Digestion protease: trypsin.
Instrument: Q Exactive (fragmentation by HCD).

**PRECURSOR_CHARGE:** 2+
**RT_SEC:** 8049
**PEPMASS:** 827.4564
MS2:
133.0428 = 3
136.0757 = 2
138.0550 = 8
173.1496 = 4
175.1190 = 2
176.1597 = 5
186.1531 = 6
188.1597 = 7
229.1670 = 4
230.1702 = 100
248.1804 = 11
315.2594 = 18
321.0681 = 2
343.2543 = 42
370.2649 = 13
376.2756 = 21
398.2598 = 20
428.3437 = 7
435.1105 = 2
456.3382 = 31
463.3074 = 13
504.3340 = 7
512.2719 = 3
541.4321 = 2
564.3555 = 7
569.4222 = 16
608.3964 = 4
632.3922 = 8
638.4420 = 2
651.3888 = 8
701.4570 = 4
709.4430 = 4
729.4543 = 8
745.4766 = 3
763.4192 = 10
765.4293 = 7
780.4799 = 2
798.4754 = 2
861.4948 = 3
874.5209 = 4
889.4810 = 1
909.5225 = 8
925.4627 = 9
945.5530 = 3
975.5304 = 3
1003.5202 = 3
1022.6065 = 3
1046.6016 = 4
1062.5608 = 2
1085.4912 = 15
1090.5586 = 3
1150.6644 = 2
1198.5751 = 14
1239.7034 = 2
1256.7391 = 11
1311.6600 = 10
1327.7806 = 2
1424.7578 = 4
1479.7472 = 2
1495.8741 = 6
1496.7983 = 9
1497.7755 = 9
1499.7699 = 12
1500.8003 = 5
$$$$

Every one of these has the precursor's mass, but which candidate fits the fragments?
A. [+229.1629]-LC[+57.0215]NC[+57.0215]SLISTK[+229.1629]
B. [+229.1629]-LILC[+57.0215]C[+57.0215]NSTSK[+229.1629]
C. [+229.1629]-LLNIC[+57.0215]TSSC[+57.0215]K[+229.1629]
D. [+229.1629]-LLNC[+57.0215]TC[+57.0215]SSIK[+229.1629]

It is B, [+229.1629]-LILC[+57.0215]C[+57.0215]NSTSK[+229.1629]. Matched b and y ions stand at 5 for A, 16 for B, 5 for C and 5 for D.

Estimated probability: 0.99
Fragment matches: whole tag (230.1702); b1 (343.2543); b2 (456.3382); y1 (376.2756); a1 (315.2594); b3 (569.4222); y7 (1085.4912); y8 (1198.5751); y2 (463.3074); y9 (1311.6600); y6 (925.4627); b4 (729.4543); y4 (651.3888); a2 (428.3437); y5 (765.4293); y3 (564.3555); a4 (701.4570); b6 (1003.5202); b7 (1090.5586); immonium C(cam) (133.0428); a6 (975.5304); internal C[+57.0215]C[+57.0215]N (435.1105); internal C[+57.0215]C[+57.0215] (321.0681); a3 (541.4321); a7 (1062.5608); b5 (889.4810)